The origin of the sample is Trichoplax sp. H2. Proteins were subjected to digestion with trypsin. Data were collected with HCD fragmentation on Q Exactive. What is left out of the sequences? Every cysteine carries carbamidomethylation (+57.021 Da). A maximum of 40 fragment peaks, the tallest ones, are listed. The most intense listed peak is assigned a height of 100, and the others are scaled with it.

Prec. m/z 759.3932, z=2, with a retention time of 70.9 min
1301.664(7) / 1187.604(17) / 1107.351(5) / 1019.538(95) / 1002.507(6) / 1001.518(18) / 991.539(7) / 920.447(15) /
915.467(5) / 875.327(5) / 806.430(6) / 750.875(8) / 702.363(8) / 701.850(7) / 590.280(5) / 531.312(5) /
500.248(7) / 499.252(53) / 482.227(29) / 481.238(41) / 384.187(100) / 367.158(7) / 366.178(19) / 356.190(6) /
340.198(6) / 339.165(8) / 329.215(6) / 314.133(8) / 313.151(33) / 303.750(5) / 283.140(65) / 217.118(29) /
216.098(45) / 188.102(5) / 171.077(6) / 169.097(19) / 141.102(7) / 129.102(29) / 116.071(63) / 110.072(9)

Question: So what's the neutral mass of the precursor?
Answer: The expression (m/z − 1.00728) × 2 evaluates to 1516.772 Da.

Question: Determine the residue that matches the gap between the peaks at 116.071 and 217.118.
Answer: The two peaks differ by 101.047; this matches threonine (T), residue mass 101.048.

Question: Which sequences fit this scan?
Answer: KTVTTSSTNVPANTP
Probability correct: 99%

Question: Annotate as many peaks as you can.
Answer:
* 116.071 = y_1
* 217.118 = y_2
* 499.252 = y_5
* 329.215 = b_3
* 531.312 = b_5
* 806.430 = b_8
* 1019.538 = b_10
* 1187.604 = b_12
* 1301.664 = b_13
* 701.850 = b_14^2
* 313.151 = y_3-H2O
* 314.133 = y_3-NH3
* 384.187 = y_4-H2O
* 481.238 = y_5-H2O
* 482.227 = y_5-NH3
* 1001.518 = b_10-H2O
* 1002.507 = b_10-NH3
* 991.539 = a_10
* 750.875 = precursor-NH3^2
* 141.102 = internal-PA-CO
* 169.097 = internal-PA
* 188.102 = internal-TN-CO
* 216.098 = internal-TN
* 283.140 = internal-PAN

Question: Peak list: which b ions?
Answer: b3, b5, b8, b10, b12, b13 and b14.

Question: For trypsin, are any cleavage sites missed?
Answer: 1 skipped, after K1.

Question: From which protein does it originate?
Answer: Inner membrane component domain-containing protein (TRIADDRAFT_60970, B3S9N4, Trichoplax adhaerens), residues 299 to 313.